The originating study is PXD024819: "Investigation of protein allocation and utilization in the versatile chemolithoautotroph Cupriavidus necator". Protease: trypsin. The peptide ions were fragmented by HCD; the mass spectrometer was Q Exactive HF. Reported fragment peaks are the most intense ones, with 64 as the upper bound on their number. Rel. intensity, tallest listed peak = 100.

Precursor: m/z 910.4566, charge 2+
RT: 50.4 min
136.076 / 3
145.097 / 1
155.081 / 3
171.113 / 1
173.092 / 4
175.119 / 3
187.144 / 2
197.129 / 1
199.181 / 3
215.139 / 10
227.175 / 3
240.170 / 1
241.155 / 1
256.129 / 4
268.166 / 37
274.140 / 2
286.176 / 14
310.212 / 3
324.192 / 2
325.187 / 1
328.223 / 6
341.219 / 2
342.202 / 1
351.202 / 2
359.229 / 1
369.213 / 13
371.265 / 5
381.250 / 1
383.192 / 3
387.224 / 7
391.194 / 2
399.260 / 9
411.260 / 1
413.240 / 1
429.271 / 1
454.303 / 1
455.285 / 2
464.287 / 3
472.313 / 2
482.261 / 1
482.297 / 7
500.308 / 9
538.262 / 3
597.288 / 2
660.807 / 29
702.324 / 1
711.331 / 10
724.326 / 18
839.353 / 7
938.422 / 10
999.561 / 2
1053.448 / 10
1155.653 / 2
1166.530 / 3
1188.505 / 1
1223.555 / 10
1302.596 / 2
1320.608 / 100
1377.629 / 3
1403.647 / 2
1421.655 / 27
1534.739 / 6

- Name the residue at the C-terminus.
  R, arginine.

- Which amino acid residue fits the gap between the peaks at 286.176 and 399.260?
  Difference 113.084, in line with leucine or isoleucine (L/I) (residue mass 113.084).

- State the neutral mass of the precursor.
  By the relation M = (m/z − 1.00728) × 2, M is 1818.899 Da.

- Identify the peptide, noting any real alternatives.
  ATIITPGLDVDGEFSER [0.99]

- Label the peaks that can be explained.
  m/z 145.097: a2
m/z 155.081: b2-H2O
m/z 171.113: internal-GL
m/z 173.092: b2
m/z 175.119: y1
m/z 187.144: internal-TI-CO
m/z 197.129: internal-TI-H2O
m/z 199.181: internal-II-CO
m/z 215.139: internal-TI
m/z 227.175: internal-II
m/z 256.129: internal-TPG
m/z 268.166: b3-H2O
m/z 286.176: b3
m/z 310.212: internal-TII-H2O
m/z 328.223: internal-TII
m/z 369.213: internal-ITPG
m/z 371.265: a4
m/z 381.250: b4-H2O
m/z 383.192: internal-PGLD
m/z 391.194: y3
m/z 399.260: b4
m/z 429.271: internal-TIIT
m/z 472.313: a5
m/z 482.261: internal-PGLDV
m/z 482.297: b5-H2O
m/z 500.308: b5
m/z 538.262: y4
m/z 597.288: internal-PGLDVD
m/z 660.807: y12²⁺
m/z 702.324: y13-H2O²⁺
m/z 711.331: y13²⁺
m/z 724.326: y6
m/z 839.353: y7
m/z 938.422: y8
m/z 1053.448: y9
m/z 1166.530: y10
m/z 1223.555: y11
m/z 1302.596: y12-H2O
m/z 1320.608: y12
m/z 1403.647: y13-H2O
m/z 1421.655: y13
m/z 1534.739: y14

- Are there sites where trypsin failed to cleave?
  Zero.